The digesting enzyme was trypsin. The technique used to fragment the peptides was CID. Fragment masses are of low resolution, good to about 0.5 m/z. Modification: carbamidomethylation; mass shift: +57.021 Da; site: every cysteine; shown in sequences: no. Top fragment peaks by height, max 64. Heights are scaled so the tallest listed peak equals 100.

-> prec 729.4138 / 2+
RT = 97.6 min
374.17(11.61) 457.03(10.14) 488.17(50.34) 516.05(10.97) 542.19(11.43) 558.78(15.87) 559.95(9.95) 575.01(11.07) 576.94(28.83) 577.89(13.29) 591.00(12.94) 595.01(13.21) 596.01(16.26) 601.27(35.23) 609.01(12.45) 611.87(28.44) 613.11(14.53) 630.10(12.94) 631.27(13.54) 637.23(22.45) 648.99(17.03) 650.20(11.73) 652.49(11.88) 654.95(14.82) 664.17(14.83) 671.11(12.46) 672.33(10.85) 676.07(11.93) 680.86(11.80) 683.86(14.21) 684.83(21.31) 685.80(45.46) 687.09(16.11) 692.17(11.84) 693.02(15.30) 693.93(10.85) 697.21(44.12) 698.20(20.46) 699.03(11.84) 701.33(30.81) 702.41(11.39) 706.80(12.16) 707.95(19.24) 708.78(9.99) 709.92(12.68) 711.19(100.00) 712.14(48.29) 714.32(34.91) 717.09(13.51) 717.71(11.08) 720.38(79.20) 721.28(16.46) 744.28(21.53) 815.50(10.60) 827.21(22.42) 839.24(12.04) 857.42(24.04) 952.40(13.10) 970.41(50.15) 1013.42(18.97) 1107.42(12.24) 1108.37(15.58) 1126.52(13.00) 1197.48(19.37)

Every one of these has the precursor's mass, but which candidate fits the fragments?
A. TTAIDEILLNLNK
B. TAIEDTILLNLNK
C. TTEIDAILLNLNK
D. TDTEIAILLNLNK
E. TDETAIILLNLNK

C

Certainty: 0.99
Annotation:
- 374.17: y3 +LNK
- 488.17: y4 +N
- 601.27: y5 +L
- 714.32: y6 +L
- 1013.42: y9 +DAI
- 1126.52: y10 +I
- 631.27: b6
- 744.28: b7 +I
- 857.42: b8 +L
- 970.41: b9 +L
- 1197.48: b11 +NL
- 542.19: b5-18
- 839.24: b8-18
- 952.40: b9-18
- 720.38: prec-18(2+)